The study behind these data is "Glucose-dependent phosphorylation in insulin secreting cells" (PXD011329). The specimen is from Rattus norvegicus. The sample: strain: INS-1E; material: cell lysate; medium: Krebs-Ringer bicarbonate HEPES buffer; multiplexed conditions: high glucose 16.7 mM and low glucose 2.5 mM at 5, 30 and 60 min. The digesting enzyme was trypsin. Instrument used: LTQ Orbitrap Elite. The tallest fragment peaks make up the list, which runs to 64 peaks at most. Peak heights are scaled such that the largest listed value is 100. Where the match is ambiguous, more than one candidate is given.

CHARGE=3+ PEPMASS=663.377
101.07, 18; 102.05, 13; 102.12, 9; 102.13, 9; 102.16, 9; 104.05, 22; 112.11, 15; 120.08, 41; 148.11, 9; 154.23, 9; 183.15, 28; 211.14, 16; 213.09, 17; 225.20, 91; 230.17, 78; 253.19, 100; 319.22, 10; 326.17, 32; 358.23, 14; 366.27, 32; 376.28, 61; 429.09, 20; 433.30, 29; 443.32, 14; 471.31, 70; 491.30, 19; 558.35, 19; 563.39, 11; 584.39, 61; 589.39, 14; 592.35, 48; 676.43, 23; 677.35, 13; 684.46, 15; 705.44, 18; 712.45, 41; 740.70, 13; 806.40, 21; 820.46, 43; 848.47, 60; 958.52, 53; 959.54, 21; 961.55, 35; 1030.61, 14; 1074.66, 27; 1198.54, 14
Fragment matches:
376.28  y1 +K(+229.16)
491.30  y2 +D
592.35  y3 +T
705.44  y4 +L
820.46  y5 +D
1030.61  y7 +PI
358.23  b2 +(+229.16)-GA
471.31  b3 +L
584.39  b4 +L
712.45  b5 +Q
958.52  b7 +MD
443.32  a3
684.46  a5
326.17  int(DPI)
101.07  Imm-Q
104.05  Imm-M
230.17  tag ion
First choice: (+229.16)-GALLQMDPIDLTDK(+229.16)
P(correct): 0.99
PTMs: a TMT 6/10/11-plex tag on the N-terminus and a TMT 6/10/11-plex tag on K14
Elemental formula: C82[13C]8H152N18[15N]2O27S
Calculated monoisotopic mass: 1987.1066 Da
Bond coverage: 10 of 13
Protein: Apoptosis-associated speck-like protein containing a CARD (Pycard, Q8CHK8)
Location: 42-55
Organism: Rattus norvegicus
Residues the ladder does not order: G1-A2, M6-D7, P8-I9